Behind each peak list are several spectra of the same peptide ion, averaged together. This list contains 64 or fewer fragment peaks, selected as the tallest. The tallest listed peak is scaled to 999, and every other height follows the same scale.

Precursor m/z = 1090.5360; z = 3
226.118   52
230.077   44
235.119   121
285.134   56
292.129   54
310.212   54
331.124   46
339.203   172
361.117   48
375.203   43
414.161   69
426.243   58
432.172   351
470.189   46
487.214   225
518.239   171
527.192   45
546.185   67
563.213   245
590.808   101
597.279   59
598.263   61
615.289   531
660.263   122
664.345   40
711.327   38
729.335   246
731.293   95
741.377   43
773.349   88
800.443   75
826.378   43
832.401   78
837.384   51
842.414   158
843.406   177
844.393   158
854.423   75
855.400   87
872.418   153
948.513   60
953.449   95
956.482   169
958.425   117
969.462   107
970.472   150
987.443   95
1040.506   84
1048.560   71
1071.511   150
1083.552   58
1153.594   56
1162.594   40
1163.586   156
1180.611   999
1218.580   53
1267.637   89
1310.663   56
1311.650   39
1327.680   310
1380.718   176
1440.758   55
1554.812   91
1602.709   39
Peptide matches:
- TTNDMPIVDPQGFDALNLFPLQINPHFTN, probability 99%
Chemical formula: C148H221N37O45S
Monoisotopic mass: 3268.5863 Da
Cleavages seen: 17 of 28
Protein match: Peptidase E (pepE, P0A7C6)
Position in protein: 132-160
Species: Escherichia coli
Order taken from the database: T1-D4, P10-A15, H26-N29
Peak identities:
- 226.118: internal-PQ
- 230.077: internal-ND
- 235.119: internal-PH
- 285.134: internal-HF
- 310.212: internal-PIV
- 331.124: internal-TND
- 339.203: internal-PLQ
- 361.117: internal-NDM
- 375.203: internal-NLF
- 414.161: b4-H2O
- 432.172: b4
- 518.239: y4
- 546.185: b5-NH3
- 563.213: b5
- 590.808: y10 2+
- 597.279: y5-H2O
- 598.263: y5-NH3
- 615.289: y5
- 660.263: b6
- 664.345: y11 2+
- 711.327: y6-H2O
- 729.335: y6
- 773.349: b7
- 842.414: y7
- 855.400: b8-NH3
- 872.418: b8
- 953.449: y8-NH3
- 970.472: y8
- 987.443: b9
- 1083.552: y9
- 1162.594: y10-H2O
- 1163.586: y10-NH3
- 1180.611: y10
- 1310.663: y11-NH3
- 1311.650: y11-NH3 isotope
- 1327.680: y11
- 1440.758: y12
- 1554.812: y13
- 1602.709: b15

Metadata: The sample material stems from Escherichia coli. The data were collected using HCD fragmentation.